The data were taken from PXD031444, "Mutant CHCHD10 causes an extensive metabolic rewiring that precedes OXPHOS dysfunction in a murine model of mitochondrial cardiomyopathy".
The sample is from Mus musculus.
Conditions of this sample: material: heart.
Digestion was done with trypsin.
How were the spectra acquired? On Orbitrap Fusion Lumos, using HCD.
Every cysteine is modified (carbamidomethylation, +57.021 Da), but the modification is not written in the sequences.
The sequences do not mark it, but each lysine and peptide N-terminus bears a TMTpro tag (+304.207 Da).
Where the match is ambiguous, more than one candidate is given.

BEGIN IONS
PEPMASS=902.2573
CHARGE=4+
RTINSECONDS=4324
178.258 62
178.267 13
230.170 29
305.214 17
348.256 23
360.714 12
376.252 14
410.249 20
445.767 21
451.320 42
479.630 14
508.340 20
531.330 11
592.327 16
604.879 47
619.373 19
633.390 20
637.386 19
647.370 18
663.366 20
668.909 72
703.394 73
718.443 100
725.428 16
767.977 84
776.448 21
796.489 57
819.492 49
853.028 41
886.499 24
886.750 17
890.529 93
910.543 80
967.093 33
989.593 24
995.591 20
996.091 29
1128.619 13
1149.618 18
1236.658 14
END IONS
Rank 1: ASEAIKGAVVGIDLGTTNSCVAVM[+15.9949]EGK (highly likely)
Molecular formula: C136[13C]21H268N34[15N]6O50S2
Calculated monoisotopic mass: 3604.9626 Da
Mass error: +10.4 ppm
Explained intensity: 73%
Backbone bonds with an ion: 17 of 26
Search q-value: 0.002
From protein: Stress-70 protein, mitochondrial (Hspa9, P38647)
Residues: 47-73
Organism: Mus musculus
Peaks accounted for:
ion	m/z
whole tag	305.21
a1	348.26
b1	376.25
y1	451.32
y2	508.34
b3	592.33
b6^2+	604.88
y3-H2O	619.37
b7^2+	633.39
y3	637.39
b4	663.37
b8^2+	668.91
b9^2+	718.44
b10^2+	767.98
b5	776.45
b11^2+	796.49
y5-CH4SO	819.49
b12^2+	853.03
y6-CH4SO	890.53
b13^2+	910.54
b14^2+	967.09
y7-CH4SO	989.59
b15^2+	995.59
b15^2+ iso1	996.09
y9-CH4SO	1236.66